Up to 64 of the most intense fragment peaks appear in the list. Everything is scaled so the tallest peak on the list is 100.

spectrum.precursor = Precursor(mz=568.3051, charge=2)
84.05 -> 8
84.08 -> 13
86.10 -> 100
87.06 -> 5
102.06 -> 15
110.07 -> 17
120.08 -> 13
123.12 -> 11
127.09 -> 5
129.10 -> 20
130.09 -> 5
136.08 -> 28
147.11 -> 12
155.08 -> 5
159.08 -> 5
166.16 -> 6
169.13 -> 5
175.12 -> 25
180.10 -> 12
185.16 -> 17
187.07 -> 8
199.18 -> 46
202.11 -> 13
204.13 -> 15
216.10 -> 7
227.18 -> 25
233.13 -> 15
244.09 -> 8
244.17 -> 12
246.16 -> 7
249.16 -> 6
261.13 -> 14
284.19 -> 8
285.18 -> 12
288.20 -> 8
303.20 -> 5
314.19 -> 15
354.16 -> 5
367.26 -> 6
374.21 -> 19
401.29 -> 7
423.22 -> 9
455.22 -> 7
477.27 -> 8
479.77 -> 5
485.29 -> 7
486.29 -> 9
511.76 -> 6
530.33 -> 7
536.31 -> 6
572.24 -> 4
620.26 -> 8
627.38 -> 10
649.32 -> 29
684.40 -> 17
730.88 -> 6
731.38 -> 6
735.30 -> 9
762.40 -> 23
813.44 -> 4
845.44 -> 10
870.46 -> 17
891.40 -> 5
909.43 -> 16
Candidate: ILM[Oxidation]IGDSSVGK - firm, 99%
Chemical formula: C48H86N12O17S; Calculated mass: 1134.5955 Da; Error: +0.2 ppm; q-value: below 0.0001; Source protein: Rab8D, RAB family GTPase (Rab8D, D7FJP9); Protein positions: 22-32; Organism: Ectocarpus siliculosus; Measured neutral mass: 1134.596 Da; Order taken from the database: G5-D6
Marked peaks: 86.10 (L/I immonium), 199.18 (a2+), 649.32 (y7+), 227.18 (b2+), 762.40 (y8+), 129.10 (y1-H2O+), 374.21 (b3+), 909.43 (y9+), 204.13 (y2+), 84.08 (K-NH3 immonium), 147.11 (y1+), 845.44 (y9-CH4SO+), 423.22 (y9-CH4SO++), 477.27 (y5+), 455.22 (y9++), 511.76 (y10++), 536.31 (precursor-CH4SO++), 130.09 (y1-NH3+), 303.20 (y3+), 479.77 (y10-CH4SO++)
Probably mixed in: NEGRDYVGEGPEILR (3+, m/z 568.62): 175.12 (y1+), 244.09 (b2+), 288.20 (y2+), 401.29 (y3+), 530.33 (y4+), 627.38 (y5+), 684.40 (y6+), 735.30 (b6+), 891.40 (b8+)

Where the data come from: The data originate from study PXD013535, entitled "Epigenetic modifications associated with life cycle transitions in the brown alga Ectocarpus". Sampled organism(s): Ectocarpus siliculosus. Conditions of this sample: strain: Ec32; material: histones from isolated nuclei; extract: acid-extracted histones, SDS-PAGE gel band, protease digest. Digestion: trypsin. MS2 spectra: HCD, acquired on Q Exactive HF-X.